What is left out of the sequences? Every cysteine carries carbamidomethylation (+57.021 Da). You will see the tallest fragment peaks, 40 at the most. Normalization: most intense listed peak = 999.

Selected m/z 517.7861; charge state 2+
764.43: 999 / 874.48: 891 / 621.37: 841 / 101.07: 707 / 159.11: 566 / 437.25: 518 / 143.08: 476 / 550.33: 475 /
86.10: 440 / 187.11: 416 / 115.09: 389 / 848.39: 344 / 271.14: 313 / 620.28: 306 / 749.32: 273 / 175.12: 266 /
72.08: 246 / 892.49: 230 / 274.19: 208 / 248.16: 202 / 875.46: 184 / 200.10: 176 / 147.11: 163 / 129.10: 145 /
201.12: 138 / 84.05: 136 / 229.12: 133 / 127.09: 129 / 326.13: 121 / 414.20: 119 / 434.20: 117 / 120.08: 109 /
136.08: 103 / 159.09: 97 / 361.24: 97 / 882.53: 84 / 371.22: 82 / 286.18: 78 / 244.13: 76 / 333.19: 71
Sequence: AAQE[+14.0157]ALYVR - 0.90
Modified residues: methylation on E4; Elemental formula: C46H75N13O14; Precursor error: +1.9 ppm; Matched intensity: 67%; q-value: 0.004; Neutral mass: 1033.558 Da; Order not shown by the fragments: none
Annotation: {"y6": 764.43, "y7-H2O": 874.48, "y5": 621.37, "Imm-Q": 101.07, "y3": 437.25, "b2": 143.08, "y4": 550.33, "Imm-L/I": 86.10, "a2": 115.09, "b3": 271.14, "y1": 175.12, "Imm-V": 72.08, "y7": 892.49, "y2": 274.19, "y7-NH3": 875.46, "int(AQ)": 200.10, "Imm-Q-NH3": 84.05, "b4": 414.20, "Imm-Y": 136.08}

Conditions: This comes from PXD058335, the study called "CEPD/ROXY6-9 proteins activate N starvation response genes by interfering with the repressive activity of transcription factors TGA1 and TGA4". The sample was sourced from Arabidopsis thaliana. Sample details: strain: Col-0; material: root; treatment: biotin 150 µM, 1 h; extract: streptavidin pull-down of biotinylated proteins. The enzyme used for digestion was trypsin. The data come from Q Exactive HF. Multiply charged fragments may be listed at their singly charged m/z, since the data were charge-deconvoluted.